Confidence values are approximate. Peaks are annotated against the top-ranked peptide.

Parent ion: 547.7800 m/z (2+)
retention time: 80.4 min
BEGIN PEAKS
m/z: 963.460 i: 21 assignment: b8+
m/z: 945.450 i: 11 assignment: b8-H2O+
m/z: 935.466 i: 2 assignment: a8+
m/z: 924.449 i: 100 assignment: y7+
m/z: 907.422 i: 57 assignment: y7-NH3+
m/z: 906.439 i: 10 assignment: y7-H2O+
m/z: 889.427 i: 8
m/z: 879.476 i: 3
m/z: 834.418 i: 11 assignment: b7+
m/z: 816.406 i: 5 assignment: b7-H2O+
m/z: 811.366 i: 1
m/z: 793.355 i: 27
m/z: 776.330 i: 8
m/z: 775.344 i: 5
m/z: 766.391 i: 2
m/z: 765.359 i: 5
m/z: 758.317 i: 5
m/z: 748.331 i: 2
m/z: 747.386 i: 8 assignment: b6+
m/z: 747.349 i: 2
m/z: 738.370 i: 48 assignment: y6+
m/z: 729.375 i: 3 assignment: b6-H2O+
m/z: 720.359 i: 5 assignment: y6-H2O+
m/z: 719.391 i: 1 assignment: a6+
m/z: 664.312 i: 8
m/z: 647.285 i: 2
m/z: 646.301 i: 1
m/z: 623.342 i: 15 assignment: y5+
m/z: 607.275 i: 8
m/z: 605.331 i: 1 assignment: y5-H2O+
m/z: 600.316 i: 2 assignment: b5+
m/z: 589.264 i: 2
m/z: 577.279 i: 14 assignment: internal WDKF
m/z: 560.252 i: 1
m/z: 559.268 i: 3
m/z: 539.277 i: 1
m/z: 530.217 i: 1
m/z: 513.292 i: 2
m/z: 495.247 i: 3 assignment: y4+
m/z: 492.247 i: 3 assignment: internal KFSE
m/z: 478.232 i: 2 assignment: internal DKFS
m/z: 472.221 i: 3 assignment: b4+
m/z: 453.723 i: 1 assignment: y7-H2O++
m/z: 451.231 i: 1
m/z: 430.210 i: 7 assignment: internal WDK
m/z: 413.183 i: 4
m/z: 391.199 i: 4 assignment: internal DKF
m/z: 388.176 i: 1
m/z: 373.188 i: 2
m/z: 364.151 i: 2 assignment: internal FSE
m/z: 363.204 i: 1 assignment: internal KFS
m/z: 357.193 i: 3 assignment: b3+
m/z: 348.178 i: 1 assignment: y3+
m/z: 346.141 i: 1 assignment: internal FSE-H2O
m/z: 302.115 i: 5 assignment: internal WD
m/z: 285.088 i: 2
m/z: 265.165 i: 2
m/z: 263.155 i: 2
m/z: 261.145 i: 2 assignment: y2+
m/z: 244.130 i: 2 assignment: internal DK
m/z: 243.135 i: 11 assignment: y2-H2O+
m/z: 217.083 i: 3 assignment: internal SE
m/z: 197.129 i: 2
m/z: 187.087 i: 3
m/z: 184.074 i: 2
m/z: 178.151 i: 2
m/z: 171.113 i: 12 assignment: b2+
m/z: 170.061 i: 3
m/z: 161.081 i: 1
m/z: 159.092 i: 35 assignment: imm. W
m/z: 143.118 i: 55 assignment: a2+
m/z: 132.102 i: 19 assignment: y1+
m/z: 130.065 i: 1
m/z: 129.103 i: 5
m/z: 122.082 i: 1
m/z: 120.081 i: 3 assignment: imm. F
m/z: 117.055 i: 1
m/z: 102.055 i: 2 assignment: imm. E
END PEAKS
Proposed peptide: GLWDKFSEL (prob. 99%)
Modified residues: none
Molecular formula: C52H75N11O15
Calculated monoisotopic mass: 1093.5444 Da
Cleavages seen: 7 of 8
Measured neutral mass: 1093.545 Da
Order not fixed by the main ion series: G1-L2

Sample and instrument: Sampled organism(s): Homo sapiens. Experimental condition: strain: HCT116; material: colon cancer cells. Was there a digestion step? No, the peptides were measured without protease treatment. Tandem mass spectra were obtained on Orbitrap Fusion Lumos.